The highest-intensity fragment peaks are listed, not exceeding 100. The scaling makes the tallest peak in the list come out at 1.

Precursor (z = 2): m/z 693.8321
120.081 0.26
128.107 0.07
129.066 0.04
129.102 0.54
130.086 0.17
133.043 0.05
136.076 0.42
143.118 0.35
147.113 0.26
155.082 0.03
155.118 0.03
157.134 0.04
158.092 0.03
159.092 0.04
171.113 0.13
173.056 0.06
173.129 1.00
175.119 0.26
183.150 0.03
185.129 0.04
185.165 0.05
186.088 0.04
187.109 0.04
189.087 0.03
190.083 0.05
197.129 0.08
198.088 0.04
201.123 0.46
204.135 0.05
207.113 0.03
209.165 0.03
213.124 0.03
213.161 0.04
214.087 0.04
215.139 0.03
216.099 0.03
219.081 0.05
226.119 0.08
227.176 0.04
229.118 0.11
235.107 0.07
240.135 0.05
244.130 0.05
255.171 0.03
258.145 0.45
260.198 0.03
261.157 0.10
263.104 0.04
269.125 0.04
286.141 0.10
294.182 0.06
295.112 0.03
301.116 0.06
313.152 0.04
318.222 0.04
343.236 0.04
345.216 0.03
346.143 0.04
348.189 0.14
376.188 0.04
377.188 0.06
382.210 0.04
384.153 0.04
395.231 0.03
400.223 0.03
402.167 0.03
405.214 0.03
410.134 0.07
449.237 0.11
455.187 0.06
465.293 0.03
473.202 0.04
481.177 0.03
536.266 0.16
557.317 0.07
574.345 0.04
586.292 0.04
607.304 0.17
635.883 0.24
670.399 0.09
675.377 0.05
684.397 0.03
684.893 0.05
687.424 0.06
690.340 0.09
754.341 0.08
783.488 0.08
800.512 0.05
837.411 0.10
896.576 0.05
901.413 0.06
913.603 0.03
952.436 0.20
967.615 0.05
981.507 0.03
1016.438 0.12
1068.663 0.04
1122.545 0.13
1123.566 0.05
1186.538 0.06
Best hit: SLGIDFM(ox)ASTSNK
Match confidence: confident, 99%
PTMs: oxidation on M7
Calculated mass: 1385.6497 Da
Matched intensity: 52%
Bonds covered: 11 of 12
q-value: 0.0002
Protein match: Bifunctional 2-aminoethylphosphonate cytidylyltransferase/aminotransferase (pntC, Q73MU2)
Organism: Treponema denticola
Observed mass: 1385.650 Da
Residues whose order the peaks leave open: S1-L2
Identified fragments: immonium F = 120.081, y1-H2O+ = 129.102, y1-NH3+ = 130.086, y1+ = 147.113, a2+ = 173.129, b2+ = 201.123, b3-H2O+ = 240.135, y2-NH3+ = 244.130, b3+ = 258.145, y2+ = 261.157, internal GID = 286.141, y3+ = 348.189, internal IDF = 376.188, y4+ = 449.237, internal DFM(ox)A = 481.177, y5+ = 536.266, y6+ = 607.304, y7-CH4SO+ = 690.340, y7+ = 754.341, y8-CH4SO+ = 837.411, y8+ = 901.413, y9-CH4SO+ = 952.436, y9+ = 1016.438, y11-CH4SO+ = 1122.545, y11+ = 1186.538

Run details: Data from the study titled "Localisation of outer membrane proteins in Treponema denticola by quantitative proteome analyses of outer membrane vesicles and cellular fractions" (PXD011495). This sample is of Treponema denticola ATCC 35405 origin. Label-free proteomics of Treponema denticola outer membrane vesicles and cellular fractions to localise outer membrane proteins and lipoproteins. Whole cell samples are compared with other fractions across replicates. Conditions of this sample: strain: ATCC 35405. The digestion used trypsin. The peptides were measured on Q Exactive.